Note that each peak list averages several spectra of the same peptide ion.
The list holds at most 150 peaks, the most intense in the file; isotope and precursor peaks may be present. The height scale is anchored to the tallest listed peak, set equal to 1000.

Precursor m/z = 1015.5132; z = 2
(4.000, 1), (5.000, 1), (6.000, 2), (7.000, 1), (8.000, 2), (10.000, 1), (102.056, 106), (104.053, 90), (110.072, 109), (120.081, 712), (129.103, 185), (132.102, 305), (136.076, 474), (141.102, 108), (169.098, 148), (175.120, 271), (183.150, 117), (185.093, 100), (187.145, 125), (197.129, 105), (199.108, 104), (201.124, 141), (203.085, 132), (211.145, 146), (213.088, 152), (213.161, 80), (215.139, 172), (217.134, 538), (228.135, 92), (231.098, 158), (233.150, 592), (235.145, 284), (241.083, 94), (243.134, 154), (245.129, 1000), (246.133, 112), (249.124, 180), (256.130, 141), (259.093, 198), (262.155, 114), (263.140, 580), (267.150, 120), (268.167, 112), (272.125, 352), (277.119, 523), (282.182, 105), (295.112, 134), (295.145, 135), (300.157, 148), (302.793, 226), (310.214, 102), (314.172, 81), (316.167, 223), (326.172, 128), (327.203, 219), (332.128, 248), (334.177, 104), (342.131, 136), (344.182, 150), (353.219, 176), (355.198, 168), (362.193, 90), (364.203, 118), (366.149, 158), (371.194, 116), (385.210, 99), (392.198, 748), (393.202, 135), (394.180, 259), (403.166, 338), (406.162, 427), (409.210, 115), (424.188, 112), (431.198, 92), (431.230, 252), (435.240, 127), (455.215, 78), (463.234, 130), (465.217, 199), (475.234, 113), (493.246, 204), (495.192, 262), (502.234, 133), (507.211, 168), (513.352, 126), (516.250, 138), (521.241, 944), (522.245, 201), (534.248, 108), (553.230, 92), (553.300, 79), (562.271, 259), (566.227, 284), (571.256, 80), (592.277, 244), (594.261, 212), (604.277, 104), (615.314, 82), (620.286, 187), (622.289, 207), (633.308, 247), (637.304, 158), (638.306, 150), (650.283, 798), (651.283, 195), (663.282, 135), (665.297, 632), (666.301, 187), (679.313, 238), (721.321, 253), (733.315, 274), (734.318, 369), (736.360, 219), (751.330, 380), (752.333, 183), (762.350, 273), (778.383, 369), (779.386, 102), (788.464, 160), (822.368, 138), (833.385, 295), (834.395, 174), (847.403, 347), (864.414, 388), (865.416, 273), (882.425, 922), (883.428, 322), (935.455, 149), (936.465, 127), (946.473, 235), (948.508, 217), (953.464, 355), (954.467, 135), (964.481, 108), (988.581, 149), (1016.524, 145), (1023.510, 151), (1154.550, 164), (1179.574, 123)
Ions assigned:
* 132.10 = y1 +L
* 233.15 = y2 +T
* 362.19 = y3 +E
* 882.43 = y7
* 953.46 = y8 +A
* 263.14 = b2 +VY
* 394.18 = b3 +M
* 465.22 = b4 +A
* 594.26 = b5 +E
* 665.30 = b6 +A
* 778.38 = b7 +I
* 964.48 = b9 +SV
* 215.14 = y2-H2O
* 344.18 = y3-H2O
* 864.41 = y7-H2O
* 935.46 = y8-H2O
* 245.13 = b2-H2O
* 847.40 = b8-H2O
* 946.47 = b9-H2O
* 235.15 = a2
* 637.30 = a6
* 272.13 = AEA internal
* 282.18 = LAP internal
* 314.17 = EAI internal
* 316.17 = APF internal
* 332.13 = MAE internal
* 366.15 = YMA internal
* 385.21 = AEAI internal
* 392.20 = PFF internal
* 403.17 = MAEA internal
* 406.16 = FEE internal
* 424.19 = FFE internal
* 463.23 = APFF internal
* 495.19 = YMAE internal
* 507.21 = FEET internal
* 521.24 = PFFE internal
* 553.23 = FFEE internal
* 650.28 = PFFEE internal
* 751.33 = PFFEET internal
* 102.06 = imm(E)
* 104.05 = imm(M)
* 120.08 = imm(F)
* 136.08 = imm(Y)
* 246.13 = b2-H2O M+1
* 393.20 = PFF internal M+1
* 522.25 = PFFE internal M+1
* 651.28 = PFFEE internal M+1
* 666.30 = b6 M+1
* 752.33 = PFFEET internal M+1
* 779.39 = b7 M+1
* 865.42 = y7-H2O M+1
* 883.43 = y7 M+1
* 936.47 = y8-H2O M+1
* 954.47 = y8 M+1
Putative peptide: VYMAEAISVLAPFFEETL (prob. 99%)
Modifications: none; Elemental formula: C96H144N18O28S; Bond coverage: 12 of 17; Stretches of unproven order: V1-Y2, S8-V9, P12-E15

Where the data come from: The specimen is from Escherichia coli. Fragmentation | HCD.